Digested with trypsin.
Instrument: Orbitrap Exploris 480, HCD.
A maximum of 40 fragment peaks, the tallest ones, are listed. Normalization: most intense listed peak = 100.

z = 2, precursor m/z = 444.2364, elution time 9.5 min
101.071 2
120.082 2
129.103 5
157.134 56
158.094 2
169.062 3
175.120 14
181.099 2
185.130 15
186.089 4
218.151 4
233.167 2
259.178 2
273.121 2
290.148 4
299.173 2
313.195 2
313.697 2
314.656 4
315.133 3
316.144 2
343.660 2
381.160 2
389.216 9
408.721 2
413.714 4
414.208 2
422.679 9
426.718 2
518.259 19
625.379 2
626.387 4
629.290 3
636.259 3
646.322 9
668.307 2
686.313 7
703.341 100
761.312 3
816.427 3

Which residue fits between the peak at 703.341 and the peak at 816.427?
Observed 113.086, residue mass 113.084, matched to leucine or isoleucine (L/I).

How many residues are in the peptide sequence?
8 residues in total.

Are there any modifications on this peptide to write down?
No, none to report.

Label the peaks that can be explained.
y1 175.120
y2 290.148
y3 389.216
y4 518.259
y5 646.322
y6 703.341
y7 816.427
y7^2+ 408.721
b2 185.130
y1-NH3 158.094
y2-NH3 273.121
y5-NH3 629.290
y5-H2O^2+ 314.656
y6-NH3 686.313
y6-NH3^2+ 343.660
a2 157.134
int. GQ 186.089
int. LGQ 299.173
int. GQE 315.133
immonium Q 101.071

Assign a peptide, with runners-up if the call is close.
1. ALGQEVDR, confident